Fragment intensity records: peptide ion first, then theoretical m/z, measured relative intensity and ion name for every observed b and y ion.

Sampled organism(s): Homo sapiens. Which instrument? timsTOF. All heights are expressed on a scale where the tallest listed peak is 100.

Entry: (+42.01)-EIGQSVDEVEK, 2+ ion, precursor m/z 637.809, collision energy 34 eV
276.16;40 <y2>
557.26;100 <b5>
619.29;51 <y5>
656.33;30 <b6>
718.36;16 <y6>
805.39;26 <y7>
900.39;26 <b8>
999.46;38 <b9>
1128.51;3 <b10>

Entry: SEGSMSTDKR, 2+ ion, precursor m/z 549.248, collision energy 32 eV
274.10;66 <b3>
303.21;48 <y2>
361.14;48 <b4>
519.29;52 <y4>
606.32;100 <y5>
737.36;63 <y6>
795.28;17 <b8>
824.39;44 <y7>
881.41;51 <y8>
1010.46;65 <y9>

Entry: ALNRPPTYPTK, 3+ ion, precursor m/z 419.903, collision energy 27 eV
345.21;42 <y3>
402.22;52 <y7²⁺>
480.27;7 <y8²⁺>
508.28;50 <y4>
537.29;52 <y9²⁺>
593.83;100 <y10²⁺>
706.38;53 <y6>
750.43;58 <b7>
803.43;51 <y7>

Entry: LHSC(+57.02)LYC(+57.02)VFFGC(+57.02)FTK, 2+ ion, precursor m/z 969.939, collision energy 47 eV
338.18;100 <b3>
611.30;56 <b5>
612.28;69 <y5>
759.35;44 <y6>
934.39;62 <b7>
1180.53;61 <b9>
1328.58;83 <y10>
1384.62;37 <b11>
1688.73;10 <y13>

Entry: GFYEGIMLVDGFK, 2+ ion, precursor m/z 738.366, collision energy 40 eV
294.18;25 <y2>
351.20;60 <y3>
368.16;12 <b3>
466.23;47 <y4>
497.20;33 <b4>
554.22;28 <b5>
565.30;33 <y5>
667.31;40 <b6>
678.38;42 <y6>
809.42;100 <y7>
922.51;20 <y8>
979.53;76 <y9>
1108.57;34 <y10>
1271.63;17 <y11>

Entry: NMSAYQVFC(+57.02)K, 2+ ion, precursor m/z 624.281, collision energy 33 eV
307.14;84 <y2>
404.16;67 <b4>
454.21;76 <y3>
553.28;83 <y4>
794.35;100 <b7>
844.40;98 <y6>
1002.47;64 <y8>

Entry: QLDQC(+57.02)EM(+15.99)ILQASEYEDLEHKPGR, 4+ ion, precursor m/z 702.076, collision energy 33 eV
242.15;27 <b2>
329.19;42 <y3>
357.18;25 <b3>
418.74;12 <y7²⁺>
457.29;17 <y4>
485.24;36 <b4>
540.78;44 <y9²⁺>
594.35;14 <y5>
622.31;100 <y10²⁺>
645.27;31 <b5>
686.83;16 <y11²⁺>
723.39;27 <y6>
730.34;71 <y12²⁺>
765.86;41 <y13²⁺>
774.31;22 <b6>
829.89;69 <y14²⁺>
836.47;7 <y7>
886.43;63 <y15²⁺>
921.34;38 <b7>
951.50;15 <y8>
1034.43;41 <b8>
1080.54;24 <y9>
1147.51;9 <b9>
1243.61;7 <y10>
1372.65;39 <y11>

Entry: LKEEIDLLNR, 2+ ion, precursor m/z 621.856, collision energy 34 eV
371.23;62 <b3>
402.25;68 <y3>
500.27;52 <b4>
515.33;28 <y4>
613.36;80 <b5>
630.36;66 <y5>
728.38;93 <b6>
743.44;43 <y6>
872.48;100 <y7>
954.55;61 <b8>
1001.53;42 <y8>
1129.62;67 <y9>

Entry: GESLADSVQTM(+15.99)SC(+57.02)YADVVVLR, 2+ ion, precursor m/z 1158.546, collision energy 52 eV
458.22;78 <b5>
486.34;59 <y4>
585.41;100 <y5>
660.28;58 <b7>
700.44;55 <y6>
759.35;51 <b8>
771.47;95 <y7>
1135.49;72 <b11>
1181.60;73 <y10>
1429.68;36 <y12>

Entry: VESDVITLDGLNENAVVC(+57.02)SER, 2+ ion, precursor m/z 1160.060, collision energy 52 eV
530.25;83 <b5>
551.22;59 <y4>
643.33;34 <b6>
650.29;37 <y5>
744.38;33 <b7>
749.36;32 <y6>
857.46;57 <b8>
934.44;38 <y8>
1142.59;43 <b11>
1177.53;100 <y10>

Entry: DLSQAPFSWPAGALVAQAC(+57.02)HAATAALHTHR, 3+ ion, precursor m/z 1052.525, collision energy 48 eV
229.12;98 <b2>
444.21;81 <b4>
515.25;78 <b5>
550.28;85 <y4>
734.41;53 <y6>
906.49;55 <y8>
1014.02;100 <y20²⁺>
1062.55;54 <y21²⁺>
1155.59;96 <y22²⁺>
1199.10;46 <y23²⁺>

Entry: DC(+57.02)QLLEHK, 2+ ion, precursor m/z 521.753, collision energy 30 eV
276.06;31 <b2>
284.17;50 <y2>
404.12;100 <b3>
413.21;33 <y3>
517.21;41 <b4>
526.30;49 <y4>
630.29;33 <b5>
639.38;41 <y5>
759.33;39 <b6>
767.44;64 <y6>
927.47;33 <y7>

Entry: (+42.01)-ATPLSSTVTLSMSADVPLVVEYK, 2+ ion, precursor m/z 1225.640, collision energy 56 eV
310.18;8 <y2>
439.22;84 <y3>
538.29;73 <y4>
637.36;75 <y5>
847.49;100 <y7>
946.56;53 <y8>
1132.62;36 <y10>